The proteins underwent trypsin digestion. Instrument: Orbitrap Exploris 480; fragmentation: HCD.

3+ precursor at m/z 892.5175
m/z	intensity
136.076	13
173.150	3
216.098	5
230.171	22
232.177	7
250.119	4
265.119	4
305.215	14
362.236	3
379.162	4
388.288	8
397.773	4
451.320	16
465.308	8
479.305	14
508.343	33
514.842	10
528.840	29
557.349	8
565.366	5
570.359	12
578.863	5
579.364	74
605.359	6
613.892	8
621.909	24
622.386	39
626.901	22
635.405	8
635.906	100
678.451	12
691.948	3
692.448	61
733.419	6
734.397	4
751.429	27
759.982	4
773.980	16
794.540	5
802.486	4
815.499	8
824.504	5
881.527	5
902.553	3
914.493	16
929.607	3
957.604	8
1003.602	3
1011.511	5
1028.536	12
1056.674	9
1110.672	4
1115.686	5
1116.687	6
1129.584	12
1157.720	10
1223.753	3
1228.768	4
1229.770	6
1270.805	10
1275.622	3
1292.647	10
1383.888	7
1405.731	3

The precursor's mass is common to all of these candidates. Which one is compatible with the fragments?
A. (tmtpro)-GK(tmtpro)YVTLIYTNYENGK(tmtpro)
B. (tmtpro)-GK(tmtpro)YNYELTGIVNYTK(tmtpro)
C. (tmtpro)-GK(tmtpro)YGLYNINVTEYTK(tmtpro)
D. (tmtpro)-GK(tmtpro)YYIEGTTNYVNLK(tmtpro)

Result: A, (tmtpro)-GK(tmtpro)YVTLIYTNYENGK(tmtpro). In terms of matched b and y ions, the counts are 25 for A, 6 for B, 6 for C and 7 for D.

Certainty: very high, 99%
Assigned peaks: 136.076 = Imm-Y, 216.098 = int(TN), 265.119 = int(YT), 305.215 = tag ion, 362.236 = b_1, 379.162 = int(YTN), 397.773 = b_2^2, 451.320 = y_1, 479.305 = b_3^2, 508.343 = y_2, 528.840 = b_4^2, 570.359 = b_5-18^2, 579.364 = b_5^2, 605.359 = y_3-17, 622.386 = y_3, 626.901 = b_6-18^2, 635.906 = b_6^2, 692.448 = b_7^2, 733.419 = y_4-18, 734.397 = y_4-17, 751.429 = y_4, 773.980 = b_8^2, 794.540 = b_2, 815.499 = b_9-18^2, 824.504 = b_9^2, 881.527 = b_10^2, 914.493 = y_5, 929.607 = a_3, 957.604 = b_3, 1011.511 = y_6-17, 1028.536 = y_6, 1056.674 = b_4, 1129.584 = y_7, 1157.720 = b_5, 1270.805 = b_6, 1275.622 = y_8-17, 1292.647 = y_8, 1383.888 = b_7, 1405.731 = y_9